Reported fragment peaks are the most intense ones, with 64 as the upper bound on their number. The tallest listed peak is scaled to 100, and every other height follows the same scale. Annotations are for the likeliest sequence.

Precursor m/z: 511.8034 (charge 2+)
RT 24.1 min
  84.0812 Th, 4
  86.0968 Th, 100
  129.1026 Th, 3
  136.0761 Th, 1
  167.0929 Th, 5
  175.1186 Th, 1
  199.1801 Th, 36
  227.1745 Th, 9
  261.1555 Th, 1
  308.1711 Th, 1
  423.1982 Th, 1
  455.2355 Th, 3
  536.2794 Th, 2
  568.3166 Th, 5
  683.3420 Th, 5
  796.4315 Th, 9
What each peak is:
261.1555  y2+
455.2355  y3+
568.3166  y4+
683.3420  y5+
796.4315  y6+
227.1745  b2+
129.1026  y1-H2O+
199.1801  a2+
308.1711  internal-LH(cam)
423.1982  internal-DLH(cam)
536.2794  internal-LDLH(cam)
84.0812  K-NH3 immonium
86.0968  L/I immonium
Call: LILDLH(cam)NK
Certainty: 90%
Other candidates: none
Chemical formula: C46H79N13O13
Cleavages seen: 5 of 7
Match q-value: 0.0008
Measured neutral mass: 1021.592 Da
Residues the ladder does not order: N7-K8

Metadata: Whole venoms from individual scolopendromorph centipedes were digested with trypsin and analysed by LC-MS/MS to characterise venom protein composition. Each individual venom sample was injected in technical triplicate, with spiked E. coli protein standards for label-free quantification. About 5 ug whole venom digested with an all-in-one trypsin kit, spiked with digested E. coli standard proteins; nanoLC C18 60 min gradient, Q Exactive HF data-dependent top-20 HCD, positive mode. Sample conditions: organism: Hemiscolopendra marginata; material: whole venom; extract: tryptic digest with spiked E. coli protein standards. Peptides were produced with trypsin as the protease. The instrument was Q Exactive HF.